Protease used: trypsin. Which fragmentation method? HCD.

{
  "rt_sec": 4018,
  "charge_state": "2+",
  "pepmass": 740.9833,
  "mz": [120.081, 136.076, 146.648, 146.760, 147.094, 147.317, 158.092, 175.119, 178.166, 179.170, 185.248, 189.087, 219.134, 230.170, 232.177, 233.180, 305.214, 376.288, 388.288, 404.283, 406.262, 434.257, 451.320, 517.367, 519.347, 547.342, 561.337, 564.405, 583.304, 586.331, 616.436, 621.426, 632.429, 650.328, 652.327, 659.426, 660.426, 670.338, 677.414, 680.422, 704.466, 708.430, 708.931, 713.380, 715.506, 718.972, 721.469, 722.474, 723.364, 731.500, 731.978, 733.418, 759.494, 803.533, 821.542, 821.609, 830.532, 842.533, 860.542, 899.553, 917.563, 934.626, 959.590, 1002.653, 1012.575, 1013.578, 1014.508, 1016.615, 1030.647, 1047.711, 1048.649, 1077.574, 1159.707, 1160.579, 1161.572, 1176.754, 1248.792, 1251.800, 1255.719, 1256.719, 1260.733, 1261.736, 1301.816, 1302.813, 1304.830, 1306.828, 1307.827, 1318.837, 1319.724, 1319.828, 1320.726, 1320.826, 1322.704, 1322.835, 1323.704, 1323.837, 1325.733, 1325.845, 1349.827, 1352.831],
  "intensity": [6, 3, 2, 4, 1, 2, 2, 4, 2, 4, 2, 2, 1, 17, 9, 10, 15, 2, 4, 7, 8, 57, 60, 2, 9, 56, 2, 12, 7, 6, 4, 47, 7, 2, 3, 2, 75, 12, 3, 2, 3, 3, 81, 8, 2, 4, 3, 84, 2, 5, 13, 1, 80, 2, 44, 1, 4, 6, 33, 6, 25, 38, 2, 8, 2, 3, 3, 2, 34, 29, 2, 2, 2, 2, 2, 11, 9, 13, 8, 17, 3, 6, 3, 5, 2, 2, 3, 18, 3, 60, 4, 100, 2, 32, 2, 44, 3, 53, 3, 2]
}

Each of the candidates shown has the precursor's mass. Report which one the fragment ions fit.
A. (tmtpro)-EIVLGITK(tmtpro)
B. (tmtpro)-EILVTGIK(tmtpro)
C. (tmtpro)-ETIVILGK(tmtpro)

(tmtpro)-EILVTGIK(tmtpro), listed as B. Tally of matched b and y ions: 8 for A, 14 for B and 6 for C.

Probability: 0.99
Explained peaks: [(722.474, "y4"), (759.494, "b4"), (660.426, "b3"), (451.320, "y1"), (434.257, "b1"), (547.342, "b2"), (621.426, "y3"), (821.542, "y5"), (934.626, "y6"), (1030.647, "b7"), (860.542, "b5"), (1047.711, "y7"), (917.563, "b6"), (305.214, "tag ion"), (731.978, "p-H2O++"), (564.405, "y2"), (519.347, "a2"), (406.262, "a1"), (1002.653, "a7"), (632.429, "a3"), (899.553, "b6-H2O"), (842.533, "b5-H2O"), (731.500, "a4"), (704.466, "y4-H2O"), (803.533, "y5-H2O")]